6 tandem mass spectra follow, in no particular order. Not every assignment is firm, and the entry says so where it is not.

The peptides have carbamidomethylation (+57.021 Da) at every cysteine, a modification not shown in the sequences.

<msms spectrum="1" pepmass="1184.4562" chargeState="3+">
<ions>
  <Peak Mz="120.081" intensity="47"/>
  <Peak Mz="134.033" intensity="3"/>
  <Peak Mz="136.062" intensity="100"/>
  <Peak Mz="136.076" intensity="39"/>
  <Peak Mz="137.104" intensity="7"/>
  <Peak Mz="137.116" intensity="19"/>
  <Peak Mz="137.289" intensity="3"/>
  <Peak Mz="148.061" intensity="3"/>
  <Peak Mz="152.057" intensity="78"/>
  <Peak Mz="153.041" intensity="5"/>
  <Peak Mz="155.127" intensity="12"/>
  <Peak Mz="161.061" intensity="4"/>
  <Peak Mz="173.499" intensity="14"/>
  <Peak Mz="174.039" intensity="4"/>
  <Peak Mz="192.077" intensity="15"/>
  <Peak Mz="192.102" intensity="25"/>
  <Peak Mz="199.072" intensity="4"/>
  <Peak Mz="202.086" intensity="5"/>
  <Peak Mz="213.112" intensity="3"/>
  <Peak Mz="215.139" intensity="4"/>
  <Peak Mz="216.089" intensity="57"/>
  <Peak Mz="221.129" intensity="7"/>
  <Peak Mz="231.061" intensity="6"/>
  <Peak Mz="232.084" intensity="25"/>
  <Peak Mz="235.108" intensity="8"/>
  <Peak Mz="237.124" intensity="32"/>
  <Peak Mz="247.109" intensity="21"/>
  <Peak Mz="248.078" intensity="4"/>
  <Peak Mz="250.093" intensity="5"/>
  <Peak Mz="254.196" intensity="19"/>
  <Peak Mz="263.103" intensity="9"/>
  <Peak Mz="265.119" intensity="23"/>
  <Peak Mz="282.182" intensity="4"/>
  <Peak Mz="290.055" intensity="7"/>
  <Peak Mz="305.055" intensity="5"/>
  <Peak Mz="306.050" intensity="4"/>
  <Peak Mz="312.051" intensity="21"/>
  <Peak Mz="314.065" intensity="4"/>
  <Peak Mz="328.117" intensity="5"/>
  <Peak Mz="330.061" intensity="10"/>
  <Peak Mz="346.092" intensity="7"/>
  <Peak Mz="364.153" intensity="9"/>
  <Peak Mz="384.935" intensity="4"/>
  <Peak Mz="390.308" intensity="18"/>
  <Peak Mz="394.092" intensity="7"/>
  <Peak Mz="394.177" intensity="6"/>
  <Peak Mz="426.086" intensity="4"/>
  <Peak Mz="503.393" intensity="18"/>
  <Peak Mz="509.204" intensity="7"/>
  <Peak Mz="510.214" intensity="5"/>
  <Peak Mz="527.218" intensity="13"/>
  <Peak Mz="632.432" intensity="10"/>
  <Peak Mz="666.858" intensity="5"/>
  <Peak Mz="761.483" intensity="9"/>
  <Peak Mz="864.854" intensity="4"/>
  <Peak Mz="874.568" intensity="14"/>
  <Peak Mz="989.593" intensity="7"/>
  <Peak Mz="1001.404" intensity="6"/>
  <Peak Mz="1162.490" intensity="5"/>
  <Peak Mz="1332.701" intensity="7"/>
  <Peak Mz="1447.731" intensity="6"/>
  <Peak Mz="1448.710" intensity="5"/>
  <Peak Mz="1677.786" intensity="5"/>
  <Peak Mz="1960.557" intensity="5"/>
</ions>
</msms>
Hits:
1) YTFDFS(ph)EEEDDDADDDDDDNNDLEELK(+8)VK(+8) (confidence 99%)
Chemical formula: C131[13C]12H204N29[15N]4O70P; Measured neutral mass: 3550.347 Da; Stretches of unproven order: Y1-T2, F3-D4, F5-E9, D10-D15, D19-N21
Matched peaks: [(120.081, "immonium F"), (136.076, "immonium Y"), (137.116, "y1-H2O"), (155.127, "y1"), (237.124, "a2"), (247.109, "b2-H2O"), (254.196, "y2"), (265.119, "b2"), (346.092, "int. DDD"), (364.153, "int. TFD"), (390.308, "y3"), (394.177, "b3-H2O"), (503.393, "y4"), (509.204, "b4-H2O"), (510.214, "b4-H2O 13C"), (527.218, "b4"), (632.432, "y5"), (666.858, "y11(2+)"), (761.483, "y6"), (874.568, "y7"), (989.593, "y8"), (1001.404, "b8-H3PO4"), (1162.490, "y20(2+)"), (1332.701, "y11"), (1447.731, "y12"), (1677.786, "y14")]

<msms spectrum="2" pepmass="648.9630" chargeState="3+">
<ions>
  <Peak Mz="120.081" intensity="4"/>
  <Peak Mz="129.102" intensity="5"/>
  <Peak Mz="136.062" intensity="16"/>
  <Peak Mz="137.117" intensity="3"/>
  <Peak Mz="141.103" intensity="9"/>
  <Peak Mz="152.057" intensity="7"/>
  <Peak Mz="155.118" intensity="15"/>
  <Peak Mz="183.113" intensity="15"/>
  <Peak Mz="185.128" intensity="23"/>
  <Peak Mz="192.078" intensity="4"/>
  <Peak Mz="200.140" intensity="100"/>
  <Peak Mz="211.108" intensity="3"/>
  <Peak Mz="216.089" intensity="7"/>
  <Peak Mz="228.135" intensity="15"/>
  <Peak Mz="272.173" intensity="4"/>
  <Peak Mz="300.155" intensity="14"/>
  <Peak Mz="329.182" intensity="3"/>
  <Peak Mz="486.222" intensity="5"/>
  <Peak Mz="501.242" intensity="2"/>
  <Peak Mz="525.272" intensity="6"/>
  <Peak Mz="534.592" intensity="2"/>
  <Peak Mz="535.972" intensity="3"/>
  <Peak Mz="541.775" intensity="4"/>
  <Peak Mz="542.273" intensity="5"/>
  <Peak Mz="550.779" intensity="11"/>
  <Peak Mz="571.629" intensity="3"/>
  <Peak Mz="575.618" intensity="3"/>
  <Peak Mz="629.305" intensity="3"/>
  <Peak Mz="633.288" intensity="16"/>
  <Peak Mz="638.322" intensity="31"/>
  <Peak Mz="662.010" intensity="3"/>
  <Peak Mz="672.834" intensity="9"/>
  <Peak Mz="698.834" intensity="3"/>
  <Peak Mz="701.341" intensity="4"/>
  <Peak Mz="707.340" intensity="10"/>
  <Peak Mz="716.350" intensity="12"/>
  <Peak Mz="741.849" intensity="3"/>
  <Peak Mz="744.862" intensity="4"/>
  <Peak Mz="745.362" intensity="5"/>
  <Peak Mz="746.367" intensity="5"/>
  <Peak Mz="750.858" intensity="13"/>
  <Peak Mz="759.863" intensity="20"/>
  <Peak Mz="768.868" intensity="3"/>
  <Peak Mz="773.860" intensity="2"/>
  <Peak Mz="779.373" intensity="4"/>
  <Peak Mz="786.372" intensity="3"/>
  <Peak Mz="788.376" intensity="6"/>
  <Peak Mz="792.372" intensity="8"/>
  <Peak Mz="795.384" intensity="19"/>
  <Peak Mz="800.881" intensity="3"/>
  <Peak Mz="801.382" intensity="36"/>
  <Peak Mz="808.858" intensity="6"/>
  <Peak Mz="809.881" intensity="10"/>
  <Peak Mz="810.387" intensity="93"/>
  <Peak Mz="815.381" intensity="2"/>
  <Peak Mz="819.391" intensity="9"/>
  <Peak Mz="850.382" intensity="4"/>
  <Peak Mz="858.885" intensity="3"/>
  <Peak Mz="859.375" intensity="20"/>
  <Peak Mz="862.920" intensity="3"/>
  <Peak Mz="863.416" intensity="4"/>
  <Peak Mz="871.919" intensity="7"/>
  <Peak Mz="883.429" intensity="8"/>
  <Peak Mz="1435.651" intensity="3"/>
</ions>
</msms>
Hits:
1) NITSSS(ph)PER(+10)HIFGEDR(+10) (confidence 98%)
Chemical formula: C65[13C]12H122N17[15N]8O31P; Measured neutral mass: 1943.867 Da; Stretches of unproven order: N1-I2, S4-S6, P7-E8, G13-E14
Matched peaks: [(120.081, "immonium F"), (185.128, "y1"), (200.140, "a2"), (211.108, "b2-NH3"), (228.135, "b2"), (300.155, "y2"), (329.182, "b3"), (486.222, "y4"), (525.272, "y8(2+)"), (633.288, "y5"), (638.322, "y10(2+)"), (672.834, "y11-H3PO4(2+)"), (716.350, "y12-H3PO4(2+)"), (746.367, "y6"), (759.863, "y13-H3PO4(2+)"), (808.858, "y13(2+)"), (810.387, "y14-H3PO4(2+)"), (850.382, "y14-H2O(2+)"), (859.375, "y14(2+)"), (883.429, "y7")]

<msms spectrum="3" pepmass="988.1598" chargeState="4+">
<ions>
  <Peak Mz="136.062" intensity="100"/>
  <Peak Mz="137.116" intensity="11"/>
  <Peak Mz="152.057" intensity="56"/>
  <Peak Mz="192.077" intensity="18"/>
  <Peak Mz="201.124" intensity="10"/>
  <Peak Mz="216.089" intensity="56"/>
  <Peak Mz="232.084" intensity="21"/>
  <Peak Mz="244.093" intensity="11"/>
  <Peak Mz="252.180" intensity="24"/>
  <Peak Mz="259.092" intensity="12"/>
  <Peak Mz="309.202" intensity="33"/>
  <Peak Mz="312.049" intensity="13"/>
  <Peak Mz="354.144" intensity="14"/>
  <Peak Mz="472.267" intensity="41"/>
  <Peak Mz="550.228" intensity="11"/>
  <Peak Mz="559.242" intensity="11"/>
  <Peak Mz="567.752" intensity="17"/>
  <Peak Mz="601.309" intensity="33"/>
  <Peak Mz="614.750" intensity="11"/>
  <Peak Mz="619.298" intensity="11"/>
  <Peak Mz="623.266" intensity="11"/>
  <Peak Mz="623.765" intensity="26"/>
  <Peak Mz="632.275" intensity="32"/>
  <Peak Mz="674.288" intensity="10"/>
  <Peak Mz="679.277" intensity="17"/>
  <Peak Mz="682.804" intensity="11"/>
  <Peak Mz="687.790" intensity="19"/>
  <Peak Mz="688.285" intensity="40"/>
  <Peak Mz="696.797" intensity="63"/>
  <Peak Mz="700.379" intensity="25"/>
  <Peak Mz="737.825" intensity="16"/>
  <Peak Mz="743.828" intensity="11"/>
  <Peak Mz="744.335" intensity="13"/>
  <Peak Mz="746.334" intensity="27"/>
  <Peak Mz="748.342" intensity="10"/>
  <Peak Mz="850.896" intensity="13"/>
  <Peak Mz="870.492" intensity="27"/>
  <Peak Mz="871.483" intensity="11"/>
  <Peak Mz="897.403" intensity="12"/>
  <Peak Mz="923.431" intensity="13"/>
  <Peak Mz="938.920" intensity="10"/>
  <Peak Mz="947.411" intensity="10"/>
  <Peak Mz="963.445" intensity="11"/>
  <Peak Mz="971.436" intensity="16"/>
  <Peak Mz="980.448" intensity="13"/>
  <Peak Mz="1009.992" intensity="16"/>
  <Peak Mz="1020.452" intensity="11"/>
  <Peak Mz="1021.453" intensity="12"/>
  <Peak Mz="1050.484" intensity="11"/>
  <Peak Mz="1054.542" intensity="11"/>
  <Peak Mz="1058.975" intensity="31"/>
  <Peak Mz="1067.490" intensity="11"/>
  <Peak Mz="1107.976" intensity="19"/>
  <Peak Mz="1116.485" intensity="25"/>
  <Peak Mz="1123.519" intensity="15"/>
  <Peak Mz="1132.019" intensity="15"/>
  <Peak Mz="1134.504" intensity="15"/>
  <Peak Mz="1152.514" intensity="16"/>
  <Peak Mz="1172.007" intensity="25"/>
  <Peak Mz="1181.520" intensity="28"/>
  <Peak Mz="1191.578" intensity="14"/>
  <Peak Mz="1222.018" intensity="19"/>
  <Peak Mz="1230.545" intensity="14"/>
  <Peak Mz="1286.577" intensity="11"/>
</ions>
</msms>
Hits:
1) TDHK(+8)EENTGNEEVEDGTEETLS(ph)QHS(ph)DGIVEYGPK(+8) (confidence 90%)
2) TDHK(+8)EENTGNEEVEDGTEET(ph)LSQHS(ph)DGIVEYGPK(+8) (confidence 5%)
The fragments leave the site open.
Chemical formula: C143[13C]12H239N39[15N]4O73P2; Measured neutral mass: 3948.610 Da; Stretches of unproven order: T1-H3, K4-E5, N7-T8, E14-D15, G16-T17, E18-H24, S25-D26, G27-I28, P33-K34
Matched peaks, assuming the first: [(137.116, "y1-H2O"), (244.093, "int. EN"), (252.180, "y2"), (259.092, "int. EE"), (309.202, "y3"), (354.144, "b3"), (472.267, "y4"), (559.242, "b10-NH3(2+)"), (567.752, "b10(2+)"), (601.309, "y5"), (619.298, "b5"), (623.266, "b11-H2O(2+)"), (623.765, "b11-NH3(2+)"), (632.275, "b11(2+)"), (687.790, "b12-H2O(2+)"), (688.285, "b12-NH3(2+)"), (696.797, "b12(2+)"), (700.379, "y6"), (737.825, "b13-NH3(2+)"), (743.828, "y13-H3PO4(2+)"), (744.335, "y13-H3PO4(2+) 13C"), (746.334, "b13(2+)"), (748.342, "b6"), (850.896, "y15-H3PO4(2+)"), (870.492, "y8"), (871.483, "y8 13C"), (947.411, "b17(2+)"), (963.445, "b8"), (1020.452, "b9"), (1021.453, "b9 13C"), (1054.542, "y10-H3PO4"), (1058.975, "y19-H3PO4(2+)"), (1107.976, "y19(2+)"), (1116.485, "b10-H2O"), (1134.504, "b10"), (1152.514, "y10"), (1191.578, "y11-H3PO4"), (1230.545, "y22-H3PO4(2+)")]

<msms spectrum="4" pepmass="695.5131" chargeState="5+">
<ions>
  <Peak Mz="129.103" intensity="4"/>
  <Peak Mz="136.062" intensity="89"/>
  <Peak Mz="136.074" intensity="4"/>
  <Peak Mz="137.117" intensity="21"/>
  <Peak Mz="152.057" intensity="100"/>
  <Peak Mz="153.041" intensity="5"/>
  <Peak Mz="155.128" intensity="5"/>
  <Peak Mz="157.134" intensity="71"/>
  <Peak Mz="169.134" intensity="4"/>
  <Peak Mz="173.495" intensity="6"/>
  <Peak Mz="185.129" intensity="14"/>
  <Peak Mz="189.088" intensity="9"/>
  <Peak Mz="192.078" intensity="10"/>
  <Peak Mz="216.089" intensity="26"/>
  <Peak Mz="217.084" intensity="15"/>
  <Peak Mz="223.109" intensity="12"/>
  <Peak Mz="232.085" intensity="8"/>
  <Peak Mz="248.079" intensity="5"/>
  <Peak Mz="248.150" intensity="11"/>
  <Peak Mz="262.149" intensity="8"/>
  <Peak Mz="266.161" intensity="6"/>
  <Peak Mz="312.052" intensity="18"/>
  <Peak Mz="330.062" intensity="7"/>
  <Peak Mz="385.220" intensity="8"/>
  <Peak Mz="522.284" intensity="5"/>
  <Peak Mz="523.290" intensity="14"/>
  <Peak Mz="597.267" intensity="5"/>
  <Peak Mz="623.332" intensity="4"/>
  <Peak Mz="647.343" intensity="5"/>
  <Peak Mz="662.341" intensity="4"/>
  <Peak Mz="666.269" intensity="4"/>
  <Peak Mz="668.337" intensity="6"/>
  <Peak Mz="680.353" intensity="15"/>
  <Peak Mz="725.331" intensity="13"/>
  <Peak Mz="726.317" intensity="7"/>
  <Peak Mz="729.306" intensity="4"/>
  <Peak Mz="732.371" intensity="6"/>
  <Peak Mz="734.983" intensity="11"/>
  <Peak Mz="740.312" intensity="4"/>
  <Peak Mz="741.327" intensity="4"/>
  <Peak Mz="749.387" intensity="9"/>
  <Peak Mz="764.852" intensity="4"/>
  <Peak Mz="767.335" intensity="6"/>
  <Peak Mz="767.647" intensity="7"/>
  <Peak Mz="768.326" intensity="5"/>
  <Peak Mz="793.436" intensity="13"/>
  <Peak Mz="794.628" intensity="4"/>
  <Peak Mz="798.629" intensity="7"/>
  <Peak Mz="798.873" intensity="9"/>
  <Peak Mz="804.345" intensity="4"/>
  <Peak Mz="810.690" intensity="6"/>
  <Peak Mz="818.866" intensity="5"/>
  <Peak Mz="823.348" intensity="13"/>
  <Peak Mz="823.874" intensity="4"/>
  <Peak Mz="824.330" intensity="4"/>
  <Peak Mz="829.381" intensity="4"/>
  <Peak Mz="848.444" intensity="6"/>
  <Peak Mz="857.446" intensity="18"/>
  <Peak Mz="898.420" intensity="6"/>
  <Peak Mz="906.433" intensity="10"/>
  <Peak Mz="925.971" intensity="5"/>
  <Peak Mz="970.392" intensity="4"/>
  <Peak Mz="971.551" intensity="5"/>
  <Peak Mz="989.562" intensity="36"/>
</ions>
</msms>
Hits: unidentified
Measured neutral mass: 3472.529 Da

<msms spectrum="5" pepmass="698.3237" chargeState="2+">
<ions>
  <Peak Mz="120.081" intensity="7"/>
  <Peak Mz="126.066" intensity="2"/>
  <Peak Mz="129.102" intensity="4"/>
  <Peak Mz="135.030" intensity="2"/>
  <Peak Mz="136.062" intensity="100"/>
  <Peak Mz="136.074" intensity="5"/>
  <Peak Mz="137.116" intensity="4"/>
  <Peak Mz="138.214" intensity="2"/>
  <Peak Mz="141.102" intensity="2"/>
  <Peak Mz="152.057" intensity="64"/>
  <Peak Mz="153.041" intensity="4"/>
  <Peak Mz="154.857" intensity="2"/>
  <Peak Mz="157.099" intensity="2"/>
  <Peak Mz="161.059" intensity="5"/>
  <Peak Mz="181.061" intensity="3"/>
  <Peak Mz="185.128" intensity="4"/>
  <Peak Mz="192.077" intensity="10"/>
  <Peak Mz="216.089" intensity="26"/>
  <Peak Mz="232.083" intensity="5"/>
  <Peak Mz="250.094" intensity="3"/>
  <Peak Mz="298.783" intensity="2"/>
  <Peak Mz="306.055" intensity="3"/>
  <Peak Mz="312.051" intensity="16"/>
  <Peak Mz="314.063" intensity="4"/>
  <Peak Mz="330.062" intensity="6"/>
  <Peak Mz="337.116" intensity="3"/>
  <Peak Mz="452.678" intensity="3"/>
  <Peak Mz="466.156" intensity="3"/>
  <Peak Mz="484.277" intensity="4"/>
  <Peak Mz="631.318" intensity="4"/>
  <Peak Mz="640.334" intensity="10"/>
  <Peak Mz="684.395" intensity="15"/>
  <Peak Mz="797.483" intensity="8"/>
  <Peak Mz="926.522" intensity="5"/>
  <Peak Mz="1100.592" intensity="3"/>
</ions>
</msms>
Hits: no reliable match
Measured neutral mass: 1394.633 Da

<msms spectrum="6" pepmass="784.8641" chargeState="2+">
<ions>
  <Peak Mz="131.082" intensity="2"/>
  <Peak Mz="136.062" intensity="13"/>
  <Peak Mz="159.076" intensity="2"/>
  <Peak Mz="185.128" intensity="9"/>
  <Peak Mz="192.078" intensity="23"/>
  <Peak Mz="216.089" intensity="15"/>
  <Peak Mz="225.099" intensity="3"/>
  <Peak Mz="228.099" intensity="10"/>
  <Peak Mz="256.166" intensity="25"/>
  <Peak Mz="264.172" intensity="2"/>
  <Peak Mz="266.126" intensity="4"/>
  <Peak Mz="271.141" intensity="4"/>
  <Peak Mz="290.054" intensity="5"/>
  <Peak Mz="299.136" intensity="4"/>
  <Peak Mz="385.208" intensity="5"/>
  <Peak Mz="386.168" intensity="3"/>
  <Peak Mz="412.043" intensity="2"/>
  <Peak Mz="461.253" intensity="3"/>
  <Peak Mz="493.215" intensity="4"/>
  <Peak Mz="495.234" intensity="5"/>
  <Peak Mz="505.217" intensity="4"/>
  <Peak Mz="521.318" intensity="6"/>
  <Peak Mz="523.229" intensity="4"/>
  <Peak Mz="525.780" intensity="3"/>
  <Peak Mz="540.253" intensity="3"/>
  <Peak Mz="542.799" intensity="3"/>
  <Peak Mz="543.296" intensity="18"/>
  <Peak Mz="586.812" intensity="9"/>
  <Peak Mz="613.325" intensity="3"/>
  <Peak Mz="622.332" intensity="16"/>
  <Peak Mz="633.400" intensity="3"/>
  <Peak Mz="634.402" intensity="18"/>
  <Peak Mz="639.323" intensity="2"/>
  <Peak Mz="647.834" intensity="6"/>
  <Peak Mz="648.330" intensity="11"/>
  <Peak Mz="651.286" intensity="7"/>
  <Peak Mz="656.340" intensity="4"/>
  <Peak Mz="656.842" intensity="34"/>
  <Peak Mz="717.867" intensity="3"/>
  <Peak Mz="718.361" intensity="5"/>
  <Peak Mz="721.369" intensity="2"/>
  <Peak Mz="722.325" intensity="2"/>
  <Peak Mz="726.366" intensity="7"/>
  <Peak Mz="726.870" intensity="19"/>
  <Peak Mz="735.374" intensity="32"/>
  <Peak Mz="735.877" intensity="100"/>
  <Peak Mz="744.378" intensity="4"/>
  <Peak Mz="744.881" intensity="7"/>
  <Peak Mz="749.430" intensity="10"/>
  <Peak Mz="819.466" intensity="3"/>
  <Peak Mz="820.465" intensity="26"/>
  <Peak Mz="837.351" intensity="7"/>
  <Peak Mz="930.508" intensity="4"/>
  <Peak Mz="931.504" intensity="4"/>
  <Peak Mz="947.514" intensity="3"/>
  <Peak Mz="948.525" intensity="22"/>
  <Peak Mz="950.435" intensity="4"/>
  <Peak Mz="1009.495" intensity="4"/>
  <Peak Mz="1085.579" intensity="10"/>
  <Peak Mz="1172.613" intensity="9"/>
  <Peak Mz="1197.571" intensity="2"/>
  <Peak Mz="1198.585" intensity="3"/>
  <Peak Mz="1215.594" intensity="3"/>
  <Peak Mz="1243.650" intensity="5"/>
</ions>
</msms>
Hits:
1) SAS(ph)ASHQADIK(+8)EAR(+10) (confidence 98%)
Chemical formula: C47[13C]12H100N15[15N]6O26P; Measured neutral mass: 1567.714 Da; Stretches of unproven order: S1-A2
Matched peaks: [(131.082, "a2"), (159.076, "b2"), (185.128, "y1"), (225.099, "int. SH"), (228.099, "b3-H3PO4"), (256.166, "y2"), (266.126, "int. HQ"), (299.136, "b4-H3PO4"), (385.208, "y3"), (386.168, "b5-H3PO4"), (521.318, "y4"), (523.229, "b6-H3PO4"), (543.296, "y9(2+)"), (586.812, "y10(2+)"), (613.325, "y11-H2O(2+)"), (622.332, "y11(2+)"), (634.402, "y5"), (651.286, "b7-H3PO4"), (656.842, "y12-H3PO4(2+)"), (722.325, "b8-H3PO4"), (735.877, "parent-H3PO4(2+)"), (749.430, "y6"), (820.465, "y7"), (837.351, "b9-H3PO4"), (930.508, "y8-H2O"), (931.504, "y8-NH3"), (948.525, "y8"), (950.435, "b10-H3PO4"), (1085.579, "y9"), (1172.613, "y10"), (1215.594, "b12-H3PO4"), (1243.650, "y11")]

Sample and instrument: The specimen is from Homo sapiens. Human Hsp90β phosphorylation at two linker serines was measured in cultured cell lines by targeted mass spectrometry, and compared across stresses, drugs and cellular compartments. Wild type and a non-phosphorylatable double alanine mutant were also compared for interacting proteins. Mass spectrometer used: Orbitrap Fusion.